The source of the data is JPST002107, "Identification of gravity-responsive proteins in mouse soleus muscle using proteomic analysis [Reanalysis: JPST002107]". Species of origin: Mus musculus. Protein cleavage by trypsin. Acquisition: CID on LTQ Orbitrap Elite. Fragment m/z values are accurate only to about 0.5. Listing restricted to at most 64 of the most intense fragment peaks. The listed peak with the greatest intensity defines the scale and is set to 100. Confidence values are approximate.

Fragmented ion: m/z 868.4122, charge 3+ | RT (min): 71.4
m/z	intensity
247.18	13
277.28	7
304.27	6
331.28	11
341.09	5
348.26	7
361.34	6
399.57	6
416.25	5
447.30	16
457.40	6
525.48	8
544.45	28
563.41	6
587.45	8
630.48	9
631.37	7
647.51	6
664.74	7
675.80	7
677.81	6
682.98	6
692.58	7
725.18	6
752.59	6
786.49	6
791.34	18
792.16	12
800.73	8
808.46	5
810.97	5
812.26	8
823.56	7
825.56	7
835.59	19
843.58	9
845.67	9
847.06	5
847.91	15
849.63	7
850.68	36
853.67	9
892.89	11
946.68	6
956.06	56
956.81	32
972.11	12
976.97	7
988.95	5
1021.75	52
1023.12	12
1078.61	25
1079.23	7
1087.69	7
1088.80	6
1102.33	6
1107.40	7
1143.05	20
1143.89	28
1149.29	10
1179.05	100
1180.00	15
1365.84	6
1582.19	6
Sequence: VFAENMC[+57.0215]GLSEDATMTKESAVIAK with an M+1 precursor
Assignment confidence: tentative, 45%
Alternatives: anything else, tentative, 55%
Measured neutral mass: 2602.215 Da (M+1 peak)
Fragment matches: 956.06 = y18++ | 1021.75 = y19++ | 1078.61 = y20++ | 1143.05 = y21++ | 791.34 = y15++ | 447.30 = b4 | 847.91 = y16++ | 247.18 = b2 | 331.28 = y3 | 845.67 = y8 | 682.98 = y13++ | 946.68 = y9